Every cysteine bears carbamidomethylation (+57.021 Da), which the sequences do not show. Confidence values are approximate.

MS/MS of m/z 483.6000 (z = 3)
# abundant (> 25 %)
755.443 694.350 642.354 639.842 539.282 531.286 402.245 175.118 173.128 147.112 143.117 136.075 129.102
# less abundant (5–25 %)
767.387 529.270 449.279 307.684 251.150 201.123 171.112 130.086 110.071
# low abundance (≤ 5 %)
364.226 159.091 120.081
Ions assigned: {"y1": 175.118, "y3": 402.245, "y4": 531.286, "y5": 694.350, "y10²⁺": 639.842, "b2": 171.112, "b5": 529.270, "b6": 642.354, "b7": 755.443, "a2": 143.117, "imm(Y)": 136.075}
Proposed sequence: AVSRDILYEVQR
P(correct): 0.99
Alternatives: none in contention
Modified residues: none; Elemental formula: C63H105N19O20; Calculated mass: 1447.7783 Da; Explained intensity: 65%; Backbone bonds with an ion: 7 of 11; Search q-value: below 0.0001; From protein: Transcriptional regulator, AraC family (PP_1313, Q88N99); Position in protein: 171-182; Residues the ladder does not order: A1-V2, S3-D5, V10-Q11

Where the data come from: Source organism: Pseudomonas putida KT2440. Conditions of this sample: strain: PaW85 (KT2440 isogenic); material: whole cells; genotype: truA deletion; medium: M9 glucose + casamino acids; time: mid-log phase. For digestion, trypsin was used. The measurements were made on LTQ Orbitrap XL.